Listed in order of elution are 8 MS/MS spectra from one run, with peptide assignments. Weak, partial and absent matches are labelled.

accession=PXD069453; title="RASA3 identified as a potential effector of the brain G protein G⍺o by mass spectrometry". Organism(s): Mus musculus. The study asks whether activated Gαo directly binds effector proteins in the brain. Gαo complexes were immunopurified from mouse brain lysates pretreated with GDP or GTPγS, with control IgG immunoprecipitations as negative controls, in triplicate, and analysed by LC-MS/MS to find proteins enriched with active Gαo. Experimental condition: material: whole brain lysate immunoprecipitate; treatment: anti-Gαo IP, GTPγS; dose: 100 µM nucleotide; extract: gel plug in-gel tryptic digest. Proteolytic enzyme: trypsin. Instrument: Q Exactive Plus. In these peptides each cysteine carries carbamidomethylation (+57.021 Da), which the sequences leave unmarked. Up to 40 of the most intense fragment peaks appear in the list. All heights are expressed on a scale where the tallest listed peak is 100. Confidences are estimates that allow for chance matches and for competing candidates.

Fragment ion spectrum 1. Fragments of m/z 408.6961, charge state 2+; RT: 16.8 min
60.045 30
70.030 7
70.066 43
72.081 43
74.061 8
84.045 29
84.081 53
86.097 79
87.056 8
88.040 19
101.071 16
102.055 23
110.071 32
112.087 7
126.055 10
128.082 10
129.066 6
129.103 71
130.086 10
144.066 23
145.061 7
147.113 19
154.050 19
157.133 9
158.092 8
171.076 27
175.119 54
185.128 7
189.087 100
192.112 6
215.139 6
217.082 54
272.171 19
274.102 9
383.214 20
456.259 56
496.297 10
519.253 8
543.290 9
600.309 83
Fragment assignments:
175.119  y1
272.171  y2
456.259  y4
543.290  y5
600.309  y6
217.082  b2
274.102  b3
158.092  y1-NH3
60.045  a1
189.087  a2
145.061  int GS
70.066  P immonium
84.045  E-H2O immonium
102.055  E immonium
112.087  R-NH3 immonium
Best match: SEGSPSPR
Posterior probability: 99%
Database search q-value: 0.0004
Measured neutral mass: 815.378 Da

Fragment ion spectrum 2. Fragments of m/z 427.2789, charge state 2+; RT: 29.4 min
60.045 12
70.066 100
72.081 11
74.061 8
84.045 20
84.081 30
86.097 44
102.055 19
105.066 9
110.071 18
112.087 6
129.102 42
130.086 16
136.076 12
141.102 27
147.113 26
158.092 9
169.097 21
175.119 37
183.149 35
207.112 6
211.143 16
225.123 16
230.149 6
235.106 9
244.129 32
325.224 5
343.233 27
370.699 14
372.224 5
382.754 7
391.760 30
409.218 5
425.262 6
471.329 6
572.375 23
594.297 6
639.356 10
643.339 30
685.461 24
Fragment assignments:
147.113  y1
343.233  y3
471.329  y4
572.375  y5
685.461  y6
391.760  y7²⁺
169.097  b2
129.102  y1-H2O
130.086  y1-NH3
325.224  y3-H2O
382.754  y7-H2O²⁺
141.102  a2
183.149  int PL-CO
211.143  int PL
230.149  int TK
70.066  P immonium
72.081  V immonium
74.061  T immonium
84.081  K-NH3 immonium
86.097  L/I immonium
Best match: APLTKPVK
Posterior probability: 99%
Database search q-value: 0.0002
Taxon: Mus musculus
Measured neutral mass: 852.543 Da

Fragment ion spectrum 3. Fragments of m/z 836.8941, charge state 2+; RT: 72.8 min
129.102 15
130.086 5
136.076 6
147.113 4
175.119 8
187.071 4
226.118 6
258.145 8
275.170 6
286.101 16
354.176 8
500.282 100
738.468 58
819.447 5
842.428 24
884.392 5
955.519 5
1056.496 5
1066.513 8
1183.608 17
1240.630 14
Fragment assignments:
147.113  y1
275.170  y2
500.282  y4
842.428  y7
955.519  y8
1183.608  y10
1240.630  y11
129.102  y1-H2O
130.086  y1-NH3
258.145  y2-NH3
286.101  b3-H2O
187.071  int EG
226.118  int PQ
354.176  int PQQ
Best match: SSEEGPMLDQVPQQK
Posterior probability: 99%
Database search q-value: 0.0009
Measured neutral mass: 1671.774 Da

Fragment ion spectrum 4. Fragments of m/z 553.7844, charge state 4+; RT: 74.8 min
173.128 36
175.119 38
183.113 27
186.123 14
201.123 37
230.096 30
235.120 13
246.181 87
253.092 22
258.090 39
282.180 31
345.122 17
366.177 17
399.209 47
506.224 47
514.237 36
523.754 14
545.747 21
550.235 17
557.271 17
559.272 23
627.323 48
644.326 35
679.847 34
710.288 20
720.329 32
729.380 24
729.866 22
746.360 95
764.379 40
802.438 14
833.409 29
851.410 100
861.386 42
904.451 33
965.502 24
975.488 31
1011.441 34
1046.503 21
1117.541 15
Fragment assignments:
246.181  y2
802.438  y7
965.502  y8
366.177  b3
201.123  a2
Best match: IDHTGFSPHAAIYSTRPDVK
Posterior probability: 60%
Measured neutral mass: 2211.108 Da
Likely also present: VTVAGLAGKDPVQCSR/3 at m/z 553.29, with y1 175.119, y6 746.360, y7 861.386, y9 1046.503, y10 1117.541

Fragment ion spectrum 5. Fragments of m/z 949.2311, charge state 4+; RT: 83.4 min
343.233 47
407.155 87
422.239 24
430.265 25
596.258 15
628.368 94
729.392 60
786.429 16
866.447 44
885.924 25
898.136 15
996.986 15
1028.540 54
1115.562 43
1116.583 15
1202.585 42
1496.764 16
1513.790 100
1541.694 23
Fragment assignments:
343.233  y3
430.265  y4
628.368  y6
786.429  y8
1028.540  y10
1115.562  y11
1202.585  y12
1513.790  y15
1496.764  y31²⁺
885.924  b18²⁺
996.986  b21-NH3²⁺
Best match: TKPMASVSNAHTSSTQAAPAAVTAPTLSSNQGTPTSPVK
Posterior probability: 90%
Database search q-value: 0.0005
Taxon: Mus musculus
Measured neutral mass: 3792.895 Da

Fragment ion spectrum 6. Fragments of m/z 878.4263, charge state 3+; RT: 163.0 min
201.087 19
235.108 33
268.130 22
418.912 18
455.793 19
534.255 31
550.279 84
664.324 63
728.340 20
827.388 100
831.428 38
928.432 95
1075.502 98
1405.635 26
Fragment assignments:
550.279  y4
664.324  y5
827.388  y6
928.432  y7
1075.502  y8
235.108  b2
534.255  b5
831.428  b8
201.087  int AE
Best match: YAIGEPTVPSTLAEEFTYNPFMR
Posterior probability: 90%
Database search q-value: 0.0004
Taxon: Mus musculus
Measured neutral mass: 2632.257 Da

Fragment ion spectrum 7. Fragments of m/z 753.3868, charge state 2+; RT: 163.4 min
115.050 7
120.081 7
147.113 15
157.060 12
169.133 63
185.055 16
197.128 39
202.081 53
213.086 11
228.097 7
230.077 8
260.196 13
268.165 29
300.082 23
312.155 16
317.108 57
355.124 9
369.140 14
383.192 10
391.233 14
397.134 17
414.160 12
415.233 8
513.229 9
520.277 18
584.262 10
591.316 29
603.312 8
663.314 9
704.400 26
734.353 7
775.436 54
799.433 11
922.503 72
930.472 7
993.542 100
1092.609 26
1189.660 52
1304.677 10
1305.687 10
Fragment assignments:
147.113  y1
260.196  y2
391.233  y3
520.277  y4
591.316  y5
704.400  y6
775.436  y7
922.503  y8
993.542  y9
1092.609  y10
1189.660  y11
1304.677  y12
202.081  b2
317.108  b3
414.160  b4
513.229  b5
584.262  b6
185.055  b2-NH3
300.082  b3-NH3
397.134  b4-NH3
169.133  int PV-CO
197.128  int PV
213.086  int DP
230.077  int ND
268.165  int PVA
312.155  int DPV
383.192  int DPVA
415.233  int PVAF
120.081  F immonium
1305.687  y12 M+1
Best match: SNDPVAFALAEMLK
Posterior probability: 99%
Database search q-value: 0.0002
Taxon: Mus musculus
Measured neutral mass: 1504.759 Da

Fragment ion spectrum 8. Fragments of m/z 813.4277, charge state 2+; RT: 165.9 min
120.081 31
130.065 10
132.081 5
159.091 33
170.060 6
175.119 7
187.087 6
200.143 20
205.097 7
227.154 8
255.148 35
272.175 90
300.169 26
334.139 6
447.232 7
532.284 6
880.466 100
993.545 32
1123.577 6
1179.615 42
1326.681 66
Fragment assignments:
175.119  y1
880.466  y7
993.545  y8
1179.615  y10
1326.681  y11
300.169  b2
447.232  b3
272.175  a2
205.097  int FG
334.139  int FGE
120.081  F immonium
159.091  W immonium
Best match: WLFGELPLNYFAR
Posterior probability: 90%
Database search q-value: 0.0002
Taxon: Mus musculus
Measured neutral mass: 1624.841 Da